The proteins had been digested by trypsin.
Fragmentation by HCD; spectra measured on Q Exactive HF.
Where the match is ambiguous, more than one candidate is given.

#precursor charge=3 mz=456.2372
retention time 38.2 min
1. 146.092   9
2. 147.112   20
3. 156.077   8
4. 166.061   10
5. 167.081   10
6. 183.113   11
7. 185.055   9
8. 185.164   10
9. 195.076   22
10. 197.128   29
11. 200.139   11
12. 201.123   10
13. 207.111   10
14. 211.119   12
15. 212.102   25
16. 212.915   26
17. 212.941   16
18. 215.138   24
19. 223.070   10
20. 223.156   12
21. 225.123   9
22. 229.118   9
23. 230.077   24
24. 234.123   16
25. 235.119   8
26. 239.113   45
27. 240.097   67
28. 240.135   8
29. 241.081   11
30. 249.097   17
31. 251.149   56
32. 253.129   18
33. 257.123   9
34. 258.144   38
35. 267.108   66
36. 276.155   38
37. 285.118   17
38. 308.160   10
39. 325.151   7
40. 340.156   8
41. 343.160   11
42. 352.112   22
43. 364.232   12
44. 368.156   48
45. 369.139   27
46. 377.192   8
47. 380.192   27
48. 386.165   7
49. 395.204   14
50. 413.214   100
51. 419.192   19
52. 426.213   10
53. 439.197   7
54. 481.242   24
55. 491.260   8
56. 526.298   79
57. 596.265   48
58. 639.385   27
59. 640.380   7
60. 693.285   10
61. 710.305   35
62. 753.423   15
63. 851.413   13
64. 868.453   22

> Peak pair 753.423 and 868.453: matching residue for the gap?
A difference of 115.030 is observed; it matches aspartate (D), residue mass 115.027.

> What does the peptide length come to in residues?
Peptide length = 11 residues.

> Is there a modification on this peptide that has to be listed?
No, none to report.

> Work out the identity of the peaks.
y1 (147.112); y2 (276.155); y3 (413.214); y3++ (207.111); y4 (526.298); y5 (639.385); y6 (753.423); y7 (868.453); b2 (257.123); b3 (386.165); y2-H2O (258.144); y3-H2O (395.204); y7-NH3++ (426.213); b2-H2O (239.113); b2-NH3 (240.097); b3-H2O (368.156); b3-NH3 (369.139); b4-H2O (481.242); b5-H2O (596.265); b6-H2O (710.305); int. LD-CO (201.123); int. LH-CO (223.156); int. LD (229.118); int. DN (230.077); int. HE-H2O (249.097); int. LH (251.149); int. HE (267.108); int. LDN (343.160); int. LLH (364.232); int. LHE (380.192)

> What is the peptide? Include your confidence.
QQELDNLLHEK - 99%

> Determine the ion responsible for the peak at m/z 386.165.
What appears at m/z 386.165 is b3, namely the first 3 residues (QQE), charge 1+.

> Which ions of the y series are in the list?
y1, y2, y3, y4, y5, y6 and y7.